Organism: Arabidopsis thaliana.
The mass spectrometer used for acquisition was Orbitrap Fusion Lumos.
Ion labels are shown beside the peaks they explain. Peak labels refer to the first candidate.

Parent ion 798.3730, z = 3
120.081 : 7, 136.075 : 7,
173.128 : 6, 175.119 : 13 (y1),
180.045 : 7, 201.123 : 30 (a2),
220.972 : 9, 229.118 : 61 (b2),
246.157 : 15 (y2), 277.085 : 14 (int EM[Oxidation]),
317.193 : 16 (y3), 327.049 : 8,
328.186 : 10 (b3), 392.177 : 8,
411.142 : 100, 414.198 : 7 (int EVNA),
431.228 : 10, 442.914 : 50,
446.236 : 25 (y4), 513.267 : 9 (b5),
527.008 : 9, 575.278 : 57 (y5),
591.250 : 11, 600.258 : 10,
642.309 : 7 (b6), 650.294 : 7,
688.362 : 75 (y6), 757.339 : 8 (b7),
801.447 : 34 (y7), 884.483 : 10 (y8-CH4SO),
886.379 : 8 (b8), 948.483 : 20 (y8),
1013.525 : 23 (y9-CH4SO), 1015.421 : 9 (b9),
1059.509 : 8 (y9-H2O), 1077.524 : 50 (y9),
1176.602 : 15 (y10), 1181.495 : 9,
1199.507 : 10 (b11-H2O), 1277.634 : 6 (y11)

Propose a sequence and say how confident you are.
{"VEVNAEDEETTVEM[Oxidation]ILEEAAR": "very strong, 99%"}

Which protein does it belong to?
Acetyl-CoA carboxylase 1 (ACC1, Q38970), residues 1391 to 1411.

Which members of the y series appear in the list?
y1, y2, y3, y4, y5, y6, y7, y8, y9, y10 and y11.